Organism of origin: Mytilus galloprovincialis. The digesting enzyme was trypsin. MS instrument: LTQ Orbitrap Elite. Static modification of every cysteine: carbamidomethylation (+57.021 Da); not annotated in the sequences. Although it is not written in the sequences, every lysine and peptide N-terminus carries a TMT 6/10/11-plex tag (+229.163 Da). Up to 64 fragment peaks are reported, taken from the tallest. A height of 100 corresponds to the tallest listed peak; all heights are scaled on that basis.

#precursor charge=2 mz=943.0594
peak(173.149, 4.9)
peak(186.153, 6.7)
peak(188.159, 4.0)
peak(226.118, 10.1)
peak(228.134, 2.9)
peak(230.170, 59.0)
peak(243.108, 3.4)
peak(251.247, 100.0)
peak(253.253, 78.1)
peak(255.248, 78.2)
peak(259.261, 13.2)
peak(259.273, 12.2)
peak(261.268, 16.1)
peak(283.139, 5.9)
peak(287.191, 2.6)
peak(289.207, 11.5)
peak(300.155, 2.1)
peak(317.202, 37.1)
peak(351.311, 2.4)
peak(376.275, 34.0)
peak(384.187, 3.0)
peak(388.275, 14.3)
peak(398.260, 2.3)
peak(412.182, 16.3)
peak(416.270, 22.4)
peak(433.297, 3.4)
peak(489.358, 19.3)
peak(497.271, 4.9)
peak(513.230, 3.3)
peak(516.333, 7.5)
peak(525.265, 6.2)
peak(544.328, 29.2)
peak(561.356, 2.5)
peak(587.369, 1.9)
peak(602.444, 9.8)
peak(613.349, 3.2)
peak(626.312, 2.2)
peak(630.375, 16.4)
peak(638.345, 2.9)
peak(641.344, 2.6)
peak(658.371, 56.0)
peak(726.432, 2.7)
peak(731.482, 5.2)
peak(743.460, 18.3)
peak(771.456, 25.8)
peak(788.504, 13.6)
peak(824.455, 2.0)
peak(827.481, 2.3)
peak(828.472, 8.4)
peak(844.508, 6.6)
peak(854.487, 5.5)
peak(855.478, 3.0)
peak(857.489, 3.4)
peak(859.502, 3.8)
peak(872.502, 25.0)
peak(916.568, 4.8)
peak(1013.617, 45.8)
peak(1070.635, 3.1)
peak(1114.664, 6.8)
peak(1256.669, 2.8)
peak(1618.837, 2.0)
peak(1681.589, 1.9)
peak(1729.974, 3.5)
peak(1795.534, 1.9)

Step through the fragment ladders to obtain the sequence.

The precursor appears at m/z 943.0594 with charge 2+; its neutral mass is 1884.104 Da.

y series from the C-terminal end, starting value H2O + H+ (19.018):
y1 376.275: +357.257 = K(+229.16)
y2 489.358: +113.083 = L/I
y3 602.444: +113.086 = L/I
y4 731.482: +129.038 = E
y5 788.504: +57.022 = G
y6 916.568: +128.064 = Q
y7 1013.617: +97.049 = P
y8 1114.664: +101.047 = T
MH+ minus the last y ion: 770.45 = an unread stretch

The b-ion series, read from the N-terminus, with a start of 1.007 (one proton):
b1 317.202: +316.195 = S with the terminal +229.16
b2 416.270: +99.068 = V
b3 544.328: +128.058 = Q
b4 658.371: +114.043 = N
b5 771.456: +113.085 = L/I
b6 872.502: +101.046 = T

The spectrum is assigned to SVQNLTPQGEIIK, calculated mass 1884.109 Da. Caveat: nothing in these steps tells L from I.

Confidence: 0.99
Marked peaks: 230.170 -> intact tag, 658.371 -> b4, 1013.617 -> y7, 317.202 -> b1, 376.275 -> y1, 544.328 -> b3, 771.456 -> b5, 872.502 -> b6, 416.270 -> b2, 489.358 -> y2, 743.460 -> a5, 630.375 -> a4, 412.182 -> PQGE internal, 388.275 -> a2, 788.504 -> y5, 289.207 -> a1, 226.118 -> PQ internal, 602.444 -> y3, 516.333 -> a3, 1114.664 -> y8, 844.508 -> a6, 525.265 -> PQGEI internal, 283.139 -> PQG internal, 854.487 -> b6-H2O, 731.482 -> y4, 916.568 -> y6, 243.108 -> QN internal, 384.187 -> TPQG internal, 855.478 -> b6-NH3, 638.345 -> PQGEII internal, 228.134 -> VQ internal, 641.344 -> b4-NH3, 398.260 -> b2-H2O, 300.155 -> GEI internal